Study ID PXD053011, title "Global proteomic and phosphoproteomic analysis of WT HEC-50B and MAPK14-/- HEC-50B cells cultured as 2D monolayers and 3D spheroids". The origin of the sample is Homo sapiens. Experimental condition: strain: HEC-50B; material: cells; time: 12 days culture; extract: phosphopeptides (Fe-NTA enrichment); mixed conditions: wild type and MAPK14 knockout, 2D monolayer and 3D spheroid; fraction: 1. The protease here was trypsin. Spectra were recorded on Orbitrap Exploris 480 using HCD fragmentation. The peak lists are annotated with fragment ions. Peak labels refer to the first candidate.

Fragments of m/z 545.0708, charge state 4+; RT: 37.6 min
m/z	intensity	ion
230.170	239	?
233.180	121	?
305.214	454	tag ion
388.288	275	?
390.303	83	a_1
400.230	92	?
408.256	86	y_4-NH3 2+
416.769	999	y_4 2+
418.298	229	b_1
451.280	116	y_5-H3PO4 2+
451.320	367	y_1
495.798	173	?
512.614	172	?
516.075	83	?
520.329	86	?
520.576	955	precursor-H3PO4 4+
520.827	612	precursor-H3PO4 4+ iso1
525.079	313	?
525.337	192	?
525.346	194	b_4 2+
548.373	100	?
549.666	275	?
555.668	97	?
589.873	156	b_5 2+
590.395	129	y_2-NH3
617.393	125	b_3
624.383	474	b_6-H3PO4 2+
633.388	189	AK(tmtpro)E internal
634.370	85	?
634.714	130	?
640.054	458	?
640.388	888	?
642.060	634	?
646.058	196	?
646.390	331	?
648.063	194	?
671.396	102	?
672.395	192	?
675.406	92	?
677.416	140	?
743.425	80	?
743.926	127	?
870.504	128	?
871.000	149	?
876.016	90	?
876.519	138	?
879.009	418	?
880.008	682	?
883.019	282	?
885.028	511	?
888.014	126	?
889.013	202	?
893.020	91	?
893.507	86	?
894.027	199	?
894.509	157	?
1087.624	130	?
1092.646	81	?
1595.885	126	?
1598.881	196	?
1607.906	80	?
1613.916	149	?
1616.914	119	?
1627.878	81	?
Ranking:
1) (tmtpro)-LQAK(tmtpro)ES(ph)PQRK(tmtpro), probability 0.99
Error: -0.5 ppm
Matched intensity: 34%
Bond coverage: 6 of 9
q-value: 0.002
Protein match: WD repeat-containing protein 43 (WDR43, Q15061)
Order not shown by the fragments: Q2-A3, P7-R9